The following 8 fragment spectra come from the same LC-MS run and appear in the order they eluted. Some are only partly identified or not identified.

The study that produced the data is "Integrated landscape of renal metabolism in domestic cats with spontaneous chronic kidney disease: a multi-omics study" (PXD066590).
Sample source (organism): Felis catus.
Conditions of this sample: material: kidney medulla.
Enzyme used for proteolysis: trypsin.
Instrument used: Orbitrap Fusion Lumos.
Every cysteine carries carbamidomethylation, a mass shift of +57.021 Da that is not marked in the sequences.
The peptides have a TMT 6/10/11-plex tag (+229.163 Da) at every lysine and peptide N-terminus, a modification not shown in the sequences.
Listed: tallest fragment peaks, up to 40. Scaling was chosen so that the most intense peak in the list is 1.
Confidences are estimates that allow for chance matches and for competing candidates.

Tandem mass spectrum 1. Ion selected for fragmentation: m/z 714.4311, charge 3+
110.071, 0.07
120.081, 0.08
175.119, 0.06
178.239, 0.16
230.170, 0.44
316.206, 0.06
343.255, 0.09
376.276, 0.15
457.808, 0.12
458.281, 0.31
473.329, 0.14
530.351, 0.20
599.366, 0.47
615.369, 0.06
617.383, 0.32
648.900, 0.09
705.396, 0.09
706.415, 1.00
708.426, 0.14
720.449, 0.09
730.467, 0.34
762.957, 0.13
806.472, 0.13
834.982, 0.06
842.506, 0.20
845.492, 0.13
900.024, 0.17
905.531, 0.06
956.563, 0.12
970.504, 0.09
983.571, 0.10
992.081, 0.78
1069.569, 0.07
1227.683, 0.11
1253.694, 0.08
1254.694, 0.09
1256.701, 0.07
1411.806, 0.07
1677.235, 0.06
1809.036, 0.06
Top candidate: LDVKGPEVDISGPK - very high, 99%
Modified residues: only the fixed ones
Protein's organism: Felis catus
Assigned peaks:
110.071, 0.07 ?
120.081, 0.08 ?
175.119, 0.06 ?
178.239, 0.16 ?
230.170, 0.44 tag ion
316.206, 0.06 ?
343.255, 0.09 b1
376.276, 0.15 y1
457.808, 0.12 b4++
458.281, 0.31 b2
473.329, 0.14 y2
530.351, 0.20 y3
599.366, 0.47 b7++
615.369, 0.06 ?
617.383, 0.32 y4
648.900, 0.09 b8++
705.396, 0.09 ?
706.415, 1.00 b9++
708.426, 0.14 p-H2O+++
720.449, 0.09 ?
730.467, 0.34 y5
762.957, 0.13 b10++
806.472, 0.13 b11++
834.982, 0.06 b12++
842.506, 0.20 y12++
845.492, 0.13 y6
900.024, 0.17 y13++
905.531, 0.06 ?
956.563, 0.12 ?
970.504, 0.09 ?
983.571, 0.10 ?
992.081, 0.78 ?
1069.569, 0.07 ?
1227.683, 0.11 y10
1253.694, 0.08 ?
1254.694, 0.09 ?
1256.701, 0.07 ?
1411.806, 0.07 ?
1677.235, 0.06 ?
1809.036, 0.06 ?

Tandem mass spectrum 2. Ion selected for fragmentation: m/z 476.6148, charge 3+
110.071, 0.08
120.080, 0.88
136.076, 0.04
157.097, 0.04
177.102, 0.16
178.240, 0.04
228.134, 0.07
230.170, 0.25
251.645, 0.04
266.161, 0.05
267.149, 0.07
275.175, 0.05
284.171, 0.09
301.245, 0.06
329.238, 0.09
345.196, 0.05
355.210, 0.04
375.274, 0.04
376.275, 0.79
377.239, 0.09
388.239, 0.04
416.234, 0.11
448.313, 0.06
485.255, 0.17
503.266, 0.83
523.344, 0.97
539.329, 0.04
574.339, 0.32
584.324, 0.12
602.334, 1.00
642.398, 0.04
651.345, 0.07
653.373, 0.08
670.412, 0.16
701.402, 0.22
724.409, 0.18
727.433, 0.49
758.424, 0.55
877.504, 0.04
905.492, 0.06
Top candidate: DASVVGFFK - very high, 99%
Modified residues: only the fixed ones
Protein's organism: Felis catus
Assigned peaks:
110.071, 0.08 ?
120.080, 0.88 F immonium
136.076, 0.04 ?
157.097, 0.04 int VG
177.102, 0.16 ?
178.240, 0.04 ?
228.134, 0.07 ?
230.170, 0.25 tag ion
251.645, 0.04 ?
266.161, 0.05 ?
267.149, 0.07 ?
275.175, 0.05 ?
284.171, 0.09 ?
301.245, 0.06 ?
329.238, 0.09 ?
345.196, 0.05 b1
355.210, 0.04 ?
375.274, 0.04 ?
376.275, 0.79 y1
377.239, 0.09 ?
388.239, 0.04 a2
416.234, 0.11 b2
448.313, 0.06 ?
485.255, 0.17 b3-H2O
503.266, 0.83 b3
523.344, 0.97 y2
539.329, 0.04 ?
574.339, 0.32 a4
584.324, 0.12 b4-H2O
602.334, 1.00 b4
642.398, 0.04 ?
651.345, 0.07 ?
653.373, 0.08 ?
670.412, 0.16 y3
701.402, 0.22 b5
724.409, 0.18 ?
727.433, 0.49 y4
758.424, 0.55 b6
877.504, 0.04 ?
905.492, 0.06 b7

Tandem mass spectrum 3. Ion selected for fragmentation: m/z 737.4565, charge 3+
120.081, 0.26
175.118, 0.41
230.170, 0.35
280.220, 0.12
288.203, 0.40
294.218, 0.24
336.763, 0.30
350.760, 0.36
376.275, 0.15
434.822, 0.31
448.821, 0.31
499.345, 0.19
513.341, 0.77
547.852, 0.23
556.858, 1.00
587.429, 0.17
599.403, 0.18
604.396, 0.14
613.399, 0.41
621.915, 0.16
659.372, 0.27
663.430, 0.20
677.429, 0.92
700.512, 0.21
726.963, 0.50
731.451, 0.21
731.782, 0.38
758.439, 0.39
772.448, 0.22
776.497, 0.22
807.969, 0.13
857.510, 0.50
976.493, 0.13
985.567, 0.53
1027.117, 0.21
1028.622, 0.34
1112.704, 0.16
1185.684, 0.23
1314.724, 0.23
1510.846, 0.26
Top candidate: KLPVESIQVVLEELR - very high, 99%
Modified residues: only the fixed ones
Protein's organism: Felis catus
Assigned peaks:
120.081, 0.26 ?
175.118, 0.41 y1
230.170, 0.35 tag ion
280.220, 0.12 ?
288.203, 0.40 y2
294.218, 0.24 b1++
336.763, 0.30 ?
350.760, 0.36 b2++
376.275, 0.15 ?
434.822, 0.31 ?
448.821, 0.31 b4++
499.345, 0.19 ?
513.341, 0.77 b5++
547.852, 0.23 b6-H2O++
556.858, 1.00 b6++
587.429, 0.17 b1
599.403, 0.18 ?
604.396, 0.14 b7-H2O++
613.399, 0.41 b7++
621.915, 0.16 ?
659.372, 0.27 y5
663.430, 0.20 ?
677.429, 0.92 b8++
700.512, 0.21 b2
726.963, 0.50 b9++
731.451, 0.21 p-H2O+++
731.782, 0.38 p-NH3+++
758.439, 0.39 y6
772.448, 0.22 ?
776.497, 0.22 b10++
807.969, 0.13 ?
857.510, 0.50 y7
976.493, 0.13 ?
985.567, 0.53 y8
1027.117, 0.21 ?
1028.622, 0.34 ?
1112.704, 0.16 b6
1185.684, 0.23 y10
1314.724, 0.23 y11
1510.846, 0.26 y13

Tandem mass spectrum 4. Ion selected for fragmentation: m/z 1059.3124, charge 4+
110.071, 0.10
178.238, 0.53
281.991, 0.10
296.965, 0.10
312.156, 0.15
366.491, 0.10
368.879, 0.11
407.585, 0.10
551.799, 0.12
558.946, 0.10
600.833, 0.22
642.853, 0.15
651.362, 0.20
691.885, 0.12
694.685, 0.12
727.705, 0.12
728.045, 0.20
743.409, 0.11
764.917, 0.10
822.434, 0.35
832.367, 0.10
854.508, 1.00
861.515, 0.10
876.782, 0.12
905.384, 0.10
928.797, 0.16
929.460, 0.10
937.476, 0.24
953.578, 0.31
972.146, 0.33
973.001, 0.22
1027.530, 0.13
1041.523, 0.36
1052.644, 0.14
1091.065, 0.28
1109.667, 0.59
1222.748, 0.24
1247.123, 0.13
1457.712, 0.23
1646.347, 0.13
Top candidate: RTGEEWLVTVQDTEAHVPDVYEEVLGVVPITTLGPR - high, 90%
Modified residues: only the fixed ones
Assigned peaks:
110.071, 0.10 H immonium
178.238, 0.53 ?
281.991, 0.10 ?
296.965, 0.10 ?
312.156, 0.15 int VPD
366.491, 0.10 ?
368.879, 0.11 ?
407.585, 0.10 ?
551.799, 0.12 ?
558.946, 0.10 ?
600.833, 0.22 b8++
642.853, 0.15 ?
651.362, 0.20 b9++
691.885, 0.12 b10-H2O++
694.685, 0.12 b16+++
727.705, 0.12 b17+++
728.045, 0.20 b17+++ M+1
743.409, 0.11 ?
764.917, 0.10 b11++
822.434, 0.35 b12++
832.367, 0.10 ?
854.508, 1.00 y8
861.515, 0.10 ?
876.782, 0.12 ?
905.384, 0.10 ?
928.797, 0.16 b22+++
929.460, 0.10 ?
937.476, 0.24 b14++
953.578, 0.31 y9
972.146, 0.33 ?
973.001, 0.22 b15++
1027.530, 0.13 ?
1041.523, 0.36 b16++
1052.644, 0.14 y10
1091.065, 0.28 b17++
1109.667, 0.59 y11
1222.748, 0.24 y12
1247.123, 0.13 ?
1457.712, 0.23 ?
1646.347, 0.13 ?

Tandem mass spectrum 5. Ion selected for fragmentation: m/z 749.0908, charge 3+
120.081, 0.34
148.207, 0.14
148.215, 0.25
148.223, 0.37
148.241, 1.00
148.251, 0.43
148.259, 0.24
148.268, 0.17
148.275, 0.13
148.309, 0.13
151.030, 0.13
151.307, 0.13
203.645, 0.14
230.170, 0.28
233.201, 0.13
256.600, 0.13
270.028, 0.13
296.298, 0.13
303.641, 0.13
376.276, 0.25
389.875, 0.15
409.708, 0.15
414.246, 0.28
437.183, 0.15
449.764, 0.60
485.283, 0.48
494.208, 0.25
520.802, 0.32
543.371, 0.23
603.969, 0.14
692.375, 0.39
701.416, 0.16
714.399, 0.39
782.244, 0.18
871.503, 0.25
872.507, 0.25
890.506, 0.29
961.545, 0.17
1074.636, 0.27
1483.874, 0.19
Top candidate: DAGAGLLAAAMIAVVPGYISR - high, 90%
Modified residues: only the fixed ones
Protein's organism: Felis catus
Assigned peaks:
120.081, 0.34 ?
148.207, 0.14 ?
148.215, 0.25 ?
148.223, 0.37 ?
148.241, 1.00 ?
148.251, 0.43 ?
148.259, 0.24 ?
148.268, 0.17 ?
148.275, 0.13 ?
148.309, 0.13 ?
151.030, 0.13 ?
151.307, 0.13 ?
203.645, 0.14 ?
230.170, 0.28 tag ion
233.201, 0.13 ?
256.600, 0.13 ?
270.028, 0.13 ?
296.298, 0.13 ?
303.641, 0.13 ?
376.276, 0.25 ?
389.875, 0.15 ?
409.708, 0.15 ?
414.246, 0.28 ?
437.183, 0.15 ?
449.764, 0.60 ?
485.283, 0.48 ?
494.208, 0.25 ?
520.802, 0.32 ?
543.371, 0.23 ?
603.969, 0.14 ?
692.375, 0.39 y6
701.416, 0.16 ?
714.399, 0.39 b6
782.244, 0.18 ?
871.503, 0.25 ?
872.507, 0.25 y8-H2O
890.506, 0.29 y8
961.545, 0.17 y9
1074.636, 0.27 y10
1483.874, 0.19 ?

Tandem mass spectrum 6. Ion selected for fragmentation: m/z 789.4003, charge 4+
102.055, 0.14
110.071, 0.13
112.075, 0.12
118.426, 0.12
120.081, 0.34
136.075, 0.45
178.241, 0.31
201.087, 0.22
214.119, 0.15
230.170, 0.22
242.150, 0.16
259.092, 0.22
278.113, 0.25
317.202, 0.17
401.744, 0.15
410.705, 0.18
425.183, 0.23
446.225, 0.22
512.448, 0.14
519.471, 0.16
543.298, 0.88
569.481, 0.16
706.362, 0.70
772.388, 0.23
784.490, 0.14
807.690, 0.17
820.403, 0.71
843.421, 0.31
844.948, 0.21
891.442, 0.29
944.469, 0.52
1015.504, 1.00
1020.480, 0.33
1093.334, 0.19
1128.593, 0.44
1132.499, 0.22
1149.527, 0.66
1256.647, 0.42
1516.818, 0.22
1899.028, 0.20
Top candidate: SPEYNAEELVNYFLQLATAQGQHFR - very high, 99%
Modified residues: only the fixed ones
Protein's organism: Felis catus
Assigned peaks:
102.055, 0.14 E immonium
110.071, 0.13 H immonium
112.075, 0.12 ?
118.426, 0.12 ?
120.081, 0.34 F immonium
136.075, 0.45 Y immonium
178.241, 0.31 ?
201.087, 0.22 int AE
214.119, 0.15 int VN
230.170, 0.22 tag ion
242.150, 0.16 int LQ
259.092, 0.22 int EE
278.113, 0.25 int YN
317.202, 0.17 b1
401.744, 0.15 ?
410.705, 0.18 ?
425.183, 0.23 int NYF
446.225, 0.22 ?
512.448, 0.14 ?
519.471, 0.16 ?
543.298, 0.88 b3
569.481, 0.16 ?
706.362, 0.70 b4
772.388, 0.23 y6
784.490, 0.14 ?
807.690, 0.17 ?
820.403, 0.71 b5
843.421, 0.31 y7
844.948, 0.21 ?
891.442, 0.29 b6
944.469, 0.52 y8
1015.504, 1.00 y9
1020.480, 0.33 b7
1093.334, 0.19 ?
1128.593, 0.44 y10
1132.499, 0.22 b8-NH3
1149.527, 0.66 b8
1256.647, 0.42 y11
1516.818, 0.22 y13
1899.028, 0.20 ?

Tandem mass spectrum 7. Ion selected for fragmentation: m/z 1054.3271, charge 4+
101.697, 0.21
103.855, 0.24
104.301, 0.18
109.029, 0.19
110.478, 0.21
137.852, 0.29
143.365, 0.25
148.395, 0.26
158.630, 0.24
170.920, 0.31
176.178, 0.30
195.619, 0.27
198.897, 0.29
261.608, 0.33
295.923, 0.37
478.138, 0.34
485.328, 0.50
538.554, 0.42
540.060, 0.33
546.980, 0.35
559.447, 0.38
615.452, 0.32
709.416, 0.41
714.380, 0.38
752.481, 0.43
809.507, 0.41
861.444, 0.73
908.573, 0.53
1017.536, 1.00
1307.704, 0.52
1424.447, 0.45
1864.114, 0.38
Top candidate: IAAPGIGVWNPAFDVTPHNLITGGIITELGVFAPEELR - low, 60%
Assigned peaks:
101.697, 0.21 ?
103.855, 0.24 ?
104.301, 0.18 ?
109.029, 0.19 ?
110.478, 0.21 ?
137.852, 0.29 ?
143.365, 0.25 ?
148.395, 0.26 ?
158.630, 0.24 ?
170.920, 0.31 ?
176.178, 0.30 ?
195.619, 0.27 ?
198.897, 0.29 ?
261.608, 0.33 ?
295.923, 0.37 ?
478.138, 0.34 ?
485.328, 0.50 b3
538.554, 0.42 ?
540.060, 0.33 ?
546.980, 0.35 ?
559.447, 0.38 ?
615.452, 0.32 ?
709.416, 0.41 ?
714.380, 0.38 y6
752.481, 0.43 b6
809.507, 0.41 b7
861.444, 0.73 y7
908.573, 0.53 b8
1017.536, 1.00 y9
1307.704, 0.52 ?
1424.447, 0.45 ?
1864.114, 0.38 ?

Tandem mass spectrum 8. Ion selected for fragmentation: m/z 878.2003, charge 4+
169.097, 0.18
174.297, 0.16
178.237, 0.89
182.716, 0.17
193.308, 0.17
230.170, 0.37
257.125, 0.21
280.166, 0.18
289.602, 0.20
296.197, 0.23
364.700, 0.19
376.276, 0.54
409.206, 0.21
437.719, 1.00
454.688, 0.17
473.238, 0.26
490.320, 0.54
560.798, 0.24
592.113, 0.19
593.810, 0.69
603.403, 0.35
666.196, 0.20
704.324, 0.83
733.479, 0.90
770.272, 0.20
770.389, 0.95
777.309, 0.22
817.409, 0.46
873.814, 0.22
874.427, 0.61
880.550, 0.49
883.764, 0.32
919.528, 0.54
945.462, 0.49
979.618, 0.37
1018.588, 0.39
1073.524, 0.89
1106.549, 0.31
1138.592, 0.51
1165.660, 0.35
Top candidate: ACQDLGAQLLSLASYEEEHFVANMLNK - high, 90%
Modified residues: only the fixed ones
Protein's organism: Felis catus
Assigned peaks:
169.097, 0.18 ?
174.297, 0.16 ?
178.237, 0.89 ?
182.716, 0.17 ?
193.308, 0.17 ?
230.170, 0.37 tag ion
257.125, 0.21 int GAQ
280.166, 0.18 ?
289.602, 0.20 ?
296.197, 0.23 ?
364.700, 0.19 ?
376.276, 0.54 y1
409.206, 0.21 ?
437.719, 1.00 ?
454.688, 0.17 ?
473.238, 0.26 ?
490.320, 0.54 y2
560.798, 0.24 ?
592.113, 0.19 ?
593.810, 0.69 ?
603.403, 0.35 y3
666.196, 0.20 ?
704.324, 0.83 b4
733.479, 0.90 ?
770.272, 0.20 ?
770.389, 0.95 ?
777.309, 0.22 ?
817.409, 0.46 b5
873.814, 0.22 ?
874.427, 0.61 b6
880.550, 0.49 ?
883.764, 0.32 ?
919.528, 0.54 y6
945.462, 0.49 b7
979.618, 0.37 ?
1018.588, 0.39 y7
1073.524, 0.89 b8
1106.549, 0.31 ?
1138.592, 0.51 ?
1165.660, 0.35 y8